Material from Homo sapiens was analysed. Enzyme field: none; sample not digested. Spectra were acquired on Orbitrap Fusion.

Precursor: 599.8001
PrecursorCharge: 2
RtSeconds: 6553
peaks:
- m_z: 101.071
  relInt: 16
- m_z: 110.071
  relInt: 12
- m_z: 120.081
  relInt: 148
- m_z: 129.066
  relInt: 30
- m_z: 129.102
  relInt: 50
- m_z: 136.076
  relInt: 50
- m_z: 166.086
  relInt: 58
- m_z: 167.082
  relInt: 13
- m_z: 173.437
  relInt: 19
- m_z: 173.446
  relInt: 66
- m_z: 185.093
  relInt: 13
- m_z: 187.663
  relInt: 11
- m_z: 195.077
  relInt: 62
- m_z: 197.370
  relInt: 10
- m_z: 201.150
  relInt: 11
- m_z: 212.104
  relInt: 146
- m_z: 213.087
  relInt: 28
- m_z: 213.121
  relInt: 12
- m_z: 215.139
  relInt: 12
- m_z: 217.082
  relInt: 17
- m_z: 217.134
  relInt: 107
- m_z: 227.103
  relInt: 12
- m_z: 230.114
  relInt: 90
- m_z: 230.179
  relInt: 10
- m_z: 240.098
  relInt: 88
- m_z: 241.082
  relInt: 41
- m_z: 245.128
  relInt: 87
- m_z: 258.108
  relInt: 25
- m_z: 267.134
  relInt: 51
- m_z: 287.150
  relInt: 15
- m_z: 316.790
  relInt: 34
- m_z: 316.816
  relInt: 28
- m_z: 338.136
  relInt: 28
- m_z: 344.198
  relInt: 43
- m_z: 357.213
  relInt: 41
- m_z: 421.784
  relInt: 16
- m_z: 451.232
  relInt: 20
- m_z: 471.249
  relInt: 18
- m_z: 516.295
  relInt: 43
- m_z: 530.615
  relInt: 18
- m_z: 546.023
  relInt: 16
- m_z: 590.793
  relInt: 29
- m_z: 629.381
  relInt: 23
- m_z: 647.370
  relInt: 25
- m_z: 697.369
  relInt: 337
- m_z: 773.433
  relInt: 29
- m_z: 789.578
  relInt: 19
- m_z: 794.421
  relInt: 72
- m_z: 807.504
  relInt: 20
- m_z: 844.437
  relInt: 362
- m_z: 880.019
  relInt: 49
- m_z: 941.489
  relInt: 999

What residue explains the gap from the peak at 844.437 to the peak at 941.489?
The spacing of 97.052 matches proline (P), whose residue mass is 97.053.

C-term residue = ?
Phenylalanine, symbol F.

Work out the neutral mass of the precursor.
1197.586 Da = 2 × (m/z − 1.00728).

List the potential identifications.
QEPFVFREF (almost certain)

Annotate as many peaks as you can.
[(166.086, "y1"), (451.232, "y3"), (697.369, "y5"), (844.437, "y6"), (941.489, "y7"), (471.249, "y7^2+"), (258.108, "b2"), (240.098, "b2-18"), (241.082, "b2-17"), (338.136, "b3-17"), (101.071, "a1"), (230.114, "a2"), (590.793, "precursor-18^2+"), (217.134, "internal PF-28"), (227.103, "internal EP"), (245.128, "internal PF"), (344.198, "internal PFV"), (647.370, "internal PFVFR"), (120.081, "immonium F")]

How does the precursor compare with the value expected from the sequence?
A theoretical m/z of 599.7982 puts the error at +3.2 ppm.

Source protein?
Zinc finger protein 417 (ZNF417, Q8TAU3), residues 167 to 175; it is shared, with other genes numbering 1.

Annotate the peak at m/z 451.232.
m/z 451.232 is y3: the last 3 residues (REF), charge 1+.

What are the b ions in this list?
b2.